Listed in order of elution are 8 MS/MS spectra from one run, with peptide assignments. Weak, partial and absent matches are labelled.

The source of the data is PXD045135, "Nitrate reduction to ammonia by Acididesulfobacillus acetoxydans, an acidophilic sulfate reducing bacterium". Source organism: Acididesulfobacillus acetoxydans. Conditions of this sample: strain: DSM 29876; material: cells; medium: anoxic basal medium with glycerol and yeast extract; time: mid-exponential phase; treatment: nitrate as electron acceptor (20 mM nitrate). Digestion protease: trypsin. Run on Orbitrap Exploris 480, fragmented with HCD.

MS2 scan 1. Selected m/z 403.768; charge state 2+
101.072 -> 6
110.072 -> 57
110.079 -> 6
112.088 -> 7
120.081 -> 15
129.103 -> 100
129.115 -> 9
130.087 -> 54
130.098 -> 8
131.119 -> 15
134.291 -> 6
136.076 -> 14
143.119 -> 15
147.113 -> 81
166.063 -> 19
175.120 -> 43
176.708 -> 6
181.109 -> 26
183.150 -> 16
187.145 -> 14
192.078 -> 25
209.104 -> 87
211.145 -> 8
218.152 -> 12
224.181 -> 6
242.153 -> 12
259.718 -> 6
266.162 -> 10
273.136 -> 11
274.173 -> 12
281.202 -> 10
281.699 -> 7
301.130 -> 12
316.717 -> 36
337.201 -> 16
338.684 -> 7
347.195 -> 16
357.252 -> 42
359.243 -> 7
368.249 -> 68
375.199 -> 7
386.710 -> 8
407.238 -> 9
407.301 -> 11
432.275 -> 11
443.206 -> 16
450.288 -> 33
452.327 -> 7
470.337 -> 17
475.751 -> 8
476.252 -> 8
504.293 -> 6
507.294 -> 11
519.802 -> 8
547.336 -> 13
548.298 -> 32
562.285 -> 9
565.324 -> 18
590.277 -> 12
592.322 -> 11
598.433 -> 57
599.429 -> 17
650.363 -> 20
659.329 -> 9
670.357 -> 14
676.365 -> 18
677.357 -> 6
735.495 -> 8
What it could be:
  AHKLPIK, probability 99%
Molecular formula: C38H67N11O8; Intensity explained: 54%; Species: Acididesulfobacillus acetoxydans; Measured neutral mass: 805.521 Da; Order taken from the database: none
Matched peaks: 129.103 y1-H2O+; 209.104 b2+; 147.113 y1+; 368.249 y6++; 598.433 y5+; 110.072 immonium H; 130.087 y1-NH3+; 357.252 y3+; 450.288 b4+; 181.109 a2+; 470.337 y4+; 337.201 b3+; 183.150 int(LP-CO); 547.336 b5+; 274.173 b5++; 432.275 b4-H2O+; 266.162 int(HK); 735.495 y6+; 211.145 int(LP); 452.327 y4-H2O+

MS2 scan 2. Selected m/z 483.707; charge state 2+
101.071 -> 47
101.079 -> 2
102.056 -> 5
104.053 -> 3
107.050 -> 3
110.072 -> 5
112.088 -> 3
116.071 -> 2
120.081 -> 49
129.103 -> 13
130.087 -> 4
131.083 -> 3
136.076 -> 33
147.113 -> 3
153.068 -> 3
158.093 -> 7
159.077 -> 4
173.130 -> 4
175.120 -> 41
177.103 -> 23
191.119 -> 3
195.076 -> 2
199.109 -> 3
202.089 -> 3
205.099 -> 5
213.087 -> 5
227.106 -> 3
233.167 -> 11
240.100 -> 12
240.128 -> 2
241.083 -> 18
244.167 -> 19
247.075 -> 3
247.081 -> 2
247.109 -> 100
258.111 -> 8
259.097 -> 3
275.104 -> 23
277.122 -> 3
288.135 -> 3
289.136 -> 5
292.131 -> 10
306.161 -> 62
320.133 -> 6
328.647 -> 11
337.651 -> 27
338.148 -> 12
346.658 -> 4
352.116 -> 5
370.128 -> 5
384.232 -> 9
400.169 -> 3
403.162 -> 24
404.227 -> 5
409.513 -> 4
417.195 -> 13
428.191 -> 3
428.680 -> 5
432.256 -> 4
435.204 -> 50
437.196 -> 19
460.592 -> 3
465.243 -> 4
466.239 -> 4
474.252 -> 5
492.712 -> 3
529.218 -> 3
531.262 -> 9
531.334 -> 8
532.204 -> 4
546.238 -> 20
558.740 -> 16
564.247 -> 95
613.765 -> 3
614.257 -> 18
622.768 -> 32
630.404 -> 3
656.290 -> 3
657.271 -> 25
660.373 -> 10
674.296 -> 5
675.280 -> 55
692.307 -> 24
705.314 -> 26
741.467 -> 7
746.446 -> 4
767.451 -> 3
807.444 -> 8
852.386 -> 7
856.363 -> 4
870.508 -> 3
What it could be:
  [Glu->pyro-Glu]-EYQEEMR, probability 90%
Molecular formula: C40H59N11O15S; Intensity explained: 58%; Species: Acididesulfobacillus acetoxydans; Measured neutral mass: 965.399 Da; Order taken from the database: none
Matched peaks: 247.109 a2+; 564.247 y4+; 306.161 y2+; 675.280 y5-NH3+; 435.204 y3+; 101.071 immonium Q; 175.120 y1+; 136.076 immonium Y; 337.651 y5-H2O++; 692.307 y5+; 403.162 b3+; 275.104 b2+; 546.238 y4-H2O+; 417.195 y3-H2O+; 240.100 int(QE-H2O); 292.131 int(YQ); 258.111 int(QE); 158.093 y1-NH3+; 102.056 immonium E; 674.296 y5-H2O+; 289.136 y2-NH3+; 346.658 y5++; 532.204 b4+; 112.088 immonium R-NH3; 104.053 immonium M; 428.191 y6++

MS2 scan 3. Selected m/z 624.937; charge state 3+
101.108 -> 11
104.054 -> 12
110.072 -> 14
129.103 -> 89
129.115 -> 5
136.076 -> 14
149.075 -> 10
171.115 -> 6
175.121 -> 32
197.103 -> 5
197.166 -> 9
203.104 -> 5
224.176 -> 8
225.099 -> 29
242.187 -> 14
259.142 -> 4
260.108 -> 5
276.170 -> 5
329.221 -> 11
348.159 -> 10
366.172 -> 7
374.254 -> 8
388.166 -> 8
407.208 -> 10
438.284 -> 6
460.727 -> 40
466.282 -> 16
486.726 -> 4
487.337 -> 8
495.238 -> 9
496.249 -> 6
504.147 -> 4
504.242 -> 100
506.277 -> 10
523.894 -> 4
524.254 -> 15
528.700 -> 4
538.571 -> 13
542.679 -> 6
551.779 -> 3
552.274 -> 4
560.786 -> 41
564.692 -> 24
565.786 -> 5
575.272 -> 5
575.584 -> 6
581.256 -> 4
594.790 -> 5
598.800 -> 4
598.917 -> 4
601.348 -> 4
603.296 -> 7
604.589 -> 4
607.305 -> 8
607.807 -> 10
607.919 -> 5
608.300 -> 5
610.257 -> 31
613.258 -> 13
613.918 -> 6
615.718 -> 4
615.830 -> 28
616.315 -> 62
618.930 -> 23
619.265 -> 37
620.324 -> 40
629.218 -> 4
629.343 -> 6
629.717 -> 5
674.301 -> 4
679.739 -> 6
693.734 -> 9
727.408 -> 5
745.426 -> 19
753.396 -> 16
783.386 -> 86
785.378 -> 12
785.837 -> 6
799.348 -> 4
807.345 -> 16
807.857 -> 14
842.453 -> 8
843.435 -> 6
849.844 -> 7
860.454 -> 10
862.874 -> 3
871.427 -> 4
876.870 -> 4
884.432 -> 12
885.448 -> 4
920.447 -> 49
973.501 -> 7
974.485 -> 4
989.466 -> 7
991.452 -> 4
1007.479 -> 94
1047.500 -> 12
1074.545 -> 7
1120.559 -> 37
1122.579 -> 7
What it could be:
  MQHEANYTDEELAKR + a calcium ion in place of two protons (+37.947 Da) (site open), probability 40%
Measured neutral mass: 1871.789 Da
Matched peaks: 619.265 p-NH3+++; 175.121 y1+; 564.692 b9++; 618.930 p-H2O+++; 745.426 y6+; 807.345 y13++; 136.076 immonium Y; 110.072 immonium H; 538.571 y13+++; 104.054 immonium M; 101.108 immonium K; 860.454 y7+; 693.734 b11++; 374.254 y3+; 487.337 y4+; 842.453 y7-H2O+; 849.844 b14++; 843.435 y7-NH3+; 129.115 immonium R; 629.717 b10++ isotope; 727.408 y6-H2O+; 260.108 b2+; 629.218 b10++; 581.256 y14+++; 862.874 y14-NH3++

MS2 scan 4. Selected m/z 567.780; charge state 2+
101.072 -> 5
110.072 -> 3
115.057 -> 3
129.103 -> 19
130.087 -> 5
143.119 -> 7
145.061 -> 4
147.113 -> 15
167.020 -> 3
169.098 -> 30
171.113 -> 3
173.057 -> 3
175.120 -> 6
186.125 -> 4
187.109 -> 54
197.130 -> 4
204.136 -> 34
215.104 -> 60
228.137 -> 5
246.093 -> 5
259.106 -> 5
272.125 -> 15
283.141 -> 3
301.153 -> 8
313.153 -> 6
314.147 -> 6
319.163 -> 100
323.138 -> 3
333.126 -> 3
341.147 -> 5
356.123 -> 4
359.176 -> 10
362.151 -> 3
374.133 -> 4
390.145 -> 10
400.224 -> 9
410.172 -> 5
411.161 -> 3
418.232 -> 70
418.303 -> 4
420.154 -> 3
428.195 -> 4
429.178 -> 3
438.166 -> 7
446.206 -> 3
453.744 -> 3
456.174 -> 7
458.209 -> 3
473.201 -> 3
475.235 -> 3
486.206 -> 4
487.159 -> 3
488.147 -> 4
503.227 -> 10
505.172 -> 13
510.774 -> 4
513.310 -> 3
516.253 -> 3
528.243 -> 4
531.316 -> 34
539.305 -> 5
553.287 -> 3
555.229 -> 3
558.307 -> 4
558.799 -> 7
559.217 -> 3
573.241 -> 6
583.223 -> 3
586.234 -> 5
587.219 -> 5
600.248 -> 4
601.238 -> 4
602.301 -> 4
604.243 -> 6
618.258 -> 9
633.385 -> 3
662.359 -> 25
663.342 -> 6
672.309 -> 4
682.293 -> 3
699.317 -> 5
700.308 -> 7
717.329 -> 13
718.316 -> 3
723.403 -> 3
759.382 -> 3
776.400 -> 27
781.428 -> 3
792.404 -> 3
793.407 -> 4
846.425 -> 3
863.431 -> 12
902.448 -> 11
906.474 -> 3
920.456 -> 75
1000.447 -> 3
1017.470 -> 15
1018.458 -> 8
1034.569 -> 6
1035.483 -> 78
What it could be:
  VDGSNMIVN[Deamidated]GK, probability 99%
Molecular formula: C46H79N13O18S; Intensity explained: 72%; Species: Acididesulfobacillus acetoxydans; Measured neutral mass: 1133.545 Da; Order taken from the database: none
Matched peaks: 319.163 y3+; 1035.483 y10+; 920.456 y9+; 418.232 y4+; 215.104 b2+; 187.109 a2+; 531.316 y5+; 204.136 y2+; 776.400 y7+; 662.359 y6+; 129.103 y1-H2O+; 1017.470 y10-H2O+; 272.125 b3+; 147.113 y1+; 717.329 b7+; 863.431 y8+; 902.448 y9-H2O+; 359.176 int(NMI); 390.145 int(GSNM); 400.224 y4-H2O+; 1018.458 y10-NH3+; 301.153 y3-H2O+; 456.174 b5-NH3+; 604.243 b6+; 130.087 y1-NH3+; 587.219 b6-NH3+; 246.093 int(NM); 699.317 b7-H2O+; 586.234 b6-H2O+; 341.147 b4-H2O+; 259.106 int(GSN); 186.125 y2-H2O+; 374.133 int(DGSN); 145.061 int(GS); 333.126 int(SNM); 473.201 b5+; 173.057 int(DG); 446.206 int(SNMI)

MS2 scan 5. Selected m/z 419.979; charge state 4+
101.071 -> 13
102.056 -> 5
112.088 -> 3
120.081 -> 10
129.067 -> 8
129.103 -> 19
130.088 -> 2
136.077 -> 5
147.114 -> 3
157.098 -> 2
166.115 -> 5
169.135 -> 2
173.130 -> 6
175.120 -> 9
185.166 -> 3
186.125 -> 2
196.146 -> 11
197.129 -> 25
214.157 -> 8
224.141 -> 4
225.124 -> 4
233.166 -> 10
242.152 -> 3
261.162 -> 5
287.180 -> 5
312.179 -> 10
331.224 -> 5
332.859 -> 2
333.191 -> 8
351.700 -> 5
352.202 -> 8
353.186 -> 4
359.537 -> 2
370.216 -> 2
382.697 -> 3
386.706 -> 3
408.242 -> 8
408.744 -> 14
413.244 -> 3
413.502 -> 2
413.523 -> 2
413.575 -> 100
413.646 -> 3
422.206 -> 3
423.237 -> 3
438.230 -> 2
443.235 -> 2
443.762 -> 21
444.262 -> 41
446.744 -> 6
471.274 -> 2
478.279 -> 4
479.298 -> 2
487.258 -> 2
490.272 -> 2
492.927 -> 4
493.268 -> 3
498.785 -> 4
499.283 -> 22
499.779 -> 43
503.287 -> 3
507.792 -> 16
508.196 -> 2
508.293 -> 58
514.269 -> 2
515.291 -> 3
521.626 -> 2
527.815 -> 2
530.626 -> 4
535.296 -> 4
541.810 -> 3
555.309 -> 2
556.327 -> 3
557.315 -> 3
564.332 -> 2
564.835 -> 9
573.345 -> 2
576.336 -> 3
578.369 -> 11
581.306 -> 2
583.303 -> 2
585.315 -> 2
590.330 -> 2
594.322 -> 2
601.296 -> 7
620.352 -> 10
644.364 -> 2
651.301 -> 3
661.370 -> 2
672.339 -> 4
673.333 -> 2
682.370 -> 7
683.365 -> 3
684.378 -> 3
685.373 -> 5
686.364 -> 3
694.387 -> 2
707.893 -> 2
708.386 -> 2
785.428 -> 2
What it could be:
  SLREDALKLH[Oxidation]ADHR, probability 40%
Measured neutral mass: 1675.887 Da
Matched peaks: 312.179 y2+; 175.120 y1+; 601.296 b5+; 446.744 y7++; 173.130 a2+; 102.056 immonium E; 672.339 b6+; 530.626 y13+++; 492.927 y12+++; 683.365 b12++; 382.697 y6++; 112.088 immonium R-NH3; 503.287 y8++; 651.301 y5+; 438.230 y7-NH3++; 785.428 b7+; 590.330 b10++; 359.537 y9+++

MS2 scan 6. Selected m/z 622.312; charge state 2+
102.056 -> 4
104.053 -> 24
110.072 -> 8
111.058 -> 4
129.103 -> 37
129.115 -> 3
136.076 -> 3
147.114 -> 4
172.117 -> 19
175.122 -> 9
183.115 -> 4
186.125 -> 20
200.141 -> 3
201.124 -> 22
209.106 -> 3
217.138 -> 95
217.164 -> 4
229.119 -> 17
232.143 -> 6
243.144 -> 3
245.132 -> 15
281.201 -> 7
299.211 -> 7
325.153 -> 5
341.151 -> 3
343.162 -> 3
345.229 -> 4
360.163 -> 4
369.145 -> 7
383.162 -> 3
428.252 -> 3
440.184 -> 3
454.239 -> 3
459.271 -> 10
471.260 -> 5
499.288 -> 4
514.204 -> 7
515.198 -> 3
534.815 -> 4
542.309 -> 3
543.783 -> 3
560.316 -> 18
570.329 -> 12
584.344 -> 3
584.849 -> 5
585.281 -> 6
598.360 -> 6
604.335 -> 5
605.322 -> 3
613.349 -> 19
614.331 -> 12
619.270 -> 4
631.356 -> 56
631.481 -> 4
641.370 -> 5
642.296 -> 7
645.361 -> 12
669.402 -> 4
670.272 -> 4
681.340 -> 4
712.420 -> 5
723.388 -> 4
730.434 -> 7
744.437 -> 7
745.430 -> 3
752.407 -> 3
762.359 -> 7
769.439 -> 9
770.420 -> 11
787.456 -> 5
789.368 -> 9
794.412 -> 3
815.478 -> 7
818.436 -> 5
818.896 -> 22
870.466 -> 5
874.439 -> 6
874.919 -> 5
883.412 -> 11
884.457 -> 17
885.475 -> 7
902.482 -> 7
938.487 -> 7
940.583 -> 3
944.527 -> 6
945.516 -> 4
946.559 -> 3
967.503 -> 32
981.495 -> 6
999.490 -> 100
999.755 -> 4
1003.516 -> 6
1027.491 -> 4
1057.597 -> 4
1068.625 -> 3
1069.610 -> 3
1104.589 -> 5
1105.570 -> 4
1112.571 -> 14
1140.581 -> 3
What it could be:
  MIDD[Dehydrated]GVATNLGR, probability 85%
Molecular formula: C51H86N16O18S; Intensity explained: 53%; Species: Acididesulfobacillus acetoxydans; Measured neutral mass: 1242.609 Da; Order taken from the database: none
Matched peaks: 999.490 y10+; 217.138 a2+; 631.356 y6+; 104.053 immonium M; 201.124 int(ID-CO); 613.349 y6-H2O+; 560.316 y5+; 884.457 y9+; 229.119 int(ID); 245.132 b2+; 1112.571 y11+; 614.331 y6-NH3+; 770.420 y8-NH3+; 459.271 y4+; 769.439 y8-H2O+; 175.122 y1+; 369.145 int(DD[Dehydrated]GV); 514.204 b5+; 730.434 y7+; 232.143 y2+; 981.495 y10-H2O+; 712.420 y7-H2O+; 325.153 int(D[Dehydrated]GVA); 787.456 y8+; 360.163 b3+; 345.229 y3+; 542.309 y5-H2O+; 383.162 int(IDD[Dehydrated]G); 129.115 immonium R

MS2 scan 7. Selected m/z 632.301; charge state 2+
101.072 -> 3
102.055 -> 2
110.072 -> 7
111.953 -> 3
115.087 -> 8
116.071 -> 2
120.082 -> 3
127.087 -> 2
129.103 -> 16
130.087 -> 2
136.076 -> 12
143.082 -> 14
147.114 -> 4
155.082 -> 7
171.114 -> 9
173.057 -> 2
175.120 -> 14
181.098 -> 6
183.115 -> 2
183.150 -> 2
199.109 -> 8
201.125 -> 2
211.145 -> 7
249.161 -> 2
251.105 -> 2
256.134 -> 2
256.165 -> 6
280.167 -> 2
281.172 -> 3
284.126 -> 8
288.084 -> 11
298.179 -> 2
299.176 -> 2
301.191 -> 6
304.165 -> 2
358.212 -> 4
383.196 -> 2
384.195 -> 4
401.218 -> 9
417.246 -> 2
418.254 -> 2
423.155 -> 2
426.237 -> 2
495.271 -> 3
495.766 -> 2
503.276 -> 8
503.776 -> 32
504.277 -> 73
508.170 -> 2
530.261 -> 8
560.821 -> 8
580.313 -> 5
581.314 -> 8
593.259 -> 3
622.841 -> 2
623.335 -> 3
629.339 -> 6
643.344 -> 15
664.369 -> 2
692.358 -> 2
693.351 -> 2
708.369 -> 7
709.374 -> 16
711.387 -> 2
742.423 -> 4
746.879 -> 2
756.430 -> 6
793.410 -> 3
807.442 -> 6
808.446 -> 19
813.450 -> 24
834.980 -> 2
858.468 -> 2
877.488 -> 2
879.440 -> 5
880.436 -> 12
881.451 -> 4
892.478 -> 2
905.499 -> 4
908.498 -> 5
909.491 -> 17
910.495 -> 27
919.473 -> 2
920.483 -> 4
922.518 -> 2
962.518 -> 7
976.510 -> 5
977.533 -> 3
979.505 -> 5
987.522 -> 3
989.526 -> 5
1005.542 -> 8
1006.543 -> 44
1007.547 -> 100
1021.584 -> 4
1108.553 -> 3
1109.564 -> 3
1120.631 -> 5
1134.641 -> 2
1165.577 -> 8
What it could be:
  N[Deamidated]GDYGLLEPER, probability 90%
Molecular formula: C54H82N14O21; Intensity explained: 15%; Species: Acididesulfobacillus acetoxydans; Measured neutral mass: 1262.587 Da; Order taken from the database: N1-G2
Matched peaks: 813.450 y7+; 643.344 y5+; 175.120 y1+; 136.076 immonium Y; 288.084 b3+; 401.218 y3+; 530.261 y4+; 756.430 y6+; 976.510 y8+; 384.195 y3-NH3+; 508.170 b5+; 173.057 b2+; 304.165 y2+; 102.055 immonium E

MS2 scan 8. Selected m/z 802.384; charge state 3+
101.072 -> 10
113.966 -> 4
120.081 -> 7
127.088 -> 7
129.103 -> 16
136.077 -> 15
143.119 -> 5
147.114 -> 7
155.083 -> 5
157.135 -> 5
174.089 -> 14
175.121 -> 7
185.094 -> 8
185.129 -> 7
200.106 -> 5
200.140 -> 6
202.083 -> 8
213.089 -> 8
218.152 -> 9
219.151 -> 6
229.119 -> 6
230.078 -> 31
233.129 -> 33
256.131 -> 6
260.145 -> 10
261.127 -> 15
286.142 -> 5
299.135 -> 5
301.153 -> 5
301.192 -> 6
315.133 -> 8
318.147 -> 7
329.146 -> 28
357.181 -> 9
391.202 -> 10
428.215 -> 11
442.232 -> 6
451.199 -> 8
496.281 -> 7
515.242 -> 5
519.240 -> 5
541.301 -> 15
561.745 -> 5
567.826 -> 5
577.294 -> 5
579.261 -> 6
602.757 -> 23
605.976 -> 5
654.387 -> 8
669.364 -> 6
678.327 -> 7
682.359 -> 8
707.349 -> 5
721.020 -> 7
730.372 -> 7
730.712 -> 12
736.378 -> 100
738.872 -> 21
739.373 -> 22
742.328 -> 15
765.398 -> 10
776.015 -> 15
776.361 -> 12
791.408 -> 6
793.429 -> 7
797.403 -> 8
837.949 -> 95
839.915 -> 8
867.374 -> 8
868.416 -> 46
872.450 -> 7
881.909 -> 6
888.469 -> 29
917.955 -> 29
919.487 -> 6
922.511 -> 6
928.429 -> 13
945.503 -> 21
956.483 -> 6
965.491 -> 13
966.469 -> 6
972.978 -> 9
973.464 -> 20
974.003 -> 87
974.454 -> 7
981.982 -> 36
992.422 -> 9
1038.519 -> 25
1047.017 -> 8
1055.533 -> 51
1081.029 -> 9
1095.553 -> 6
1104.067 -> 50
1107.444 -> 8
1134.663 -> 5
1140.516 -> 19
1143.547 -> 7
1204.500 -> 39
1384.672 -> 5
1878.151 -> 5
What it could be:
  LDQALLQTGPYPDSYYQEM[Oxidation]R selected as M+1, probability 90%
Molecular formula: C106H158N26O36S; Intensity explained: 15%; Species: Acididesulfobacillus acetoxydans; Measured neutral mass: 2404.130 Da (M+1 peak); Order taken from the database: L1-D2, Q7-Y11, S14-Y15, E18-M19
Matched peaks: 1204.500 y9+; 602.757 y9++; 742.328 y5+; 136.077 immonium Y; 541.301 b5+; 428.215 b4+; 101.072 immonium Q; 357.181 b3+; 992.422 y7+; 451.199 y3+; 1107.444 y8+; 654.387 b6+; 867.374 y14-NH3++; 175.121 y1+; 678.327 y5-CH4SO+; 579.261 y4+; 922.511 b9-H2O+; 229.119 b2+